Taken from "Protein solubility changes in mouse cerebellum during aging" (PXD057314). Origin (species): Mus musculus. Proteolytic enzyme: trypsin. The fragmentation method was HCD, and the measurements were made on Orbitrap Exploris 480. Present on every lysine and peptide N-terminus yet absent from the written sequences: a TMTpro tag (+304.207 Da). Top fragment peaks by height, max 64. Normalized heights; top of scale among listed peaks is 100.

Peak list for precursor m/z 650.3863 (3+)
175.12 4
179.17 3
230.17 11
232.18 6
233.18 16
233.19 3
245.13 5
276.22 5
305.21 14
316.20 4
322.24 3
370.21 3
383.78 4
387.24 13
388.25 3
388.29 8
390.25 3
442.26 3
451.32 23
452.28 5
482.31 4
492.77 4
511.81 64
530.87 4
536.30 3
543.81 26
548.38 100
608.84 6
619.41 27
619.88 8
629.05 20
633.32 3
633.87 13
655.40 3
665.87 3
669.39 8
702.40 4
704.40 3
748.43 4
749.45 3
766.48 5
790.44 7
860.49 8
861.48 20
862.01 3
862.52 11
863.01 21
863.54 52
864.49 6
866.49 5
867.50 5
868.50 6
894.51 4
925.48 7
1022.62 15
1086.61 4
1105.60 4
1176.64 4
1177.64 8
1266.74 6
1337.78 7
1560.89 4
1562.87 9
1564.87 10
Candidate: M[Oxidation]KSDPFAPK [0.99]
Formula: C70[13C]21H148N14[15N]6O23S | Theoretical neutral mass: 1948.1274 Da | Intensity explained: 45%
Labelled peaks: y2 548.38, y5 863.54, y3 619.41, b4²⁺ 543.81, y1 451.32, precursor-CH4SO³⁺ 629.05, b4-CH4SO 1022.62, tag ion 305.21, b7-CH4SO 1337.78, b6-CH4SO 1266.74, y4 766.48, b4 1086.61, b6²⁺ 665.87, y8²⁺ 749.45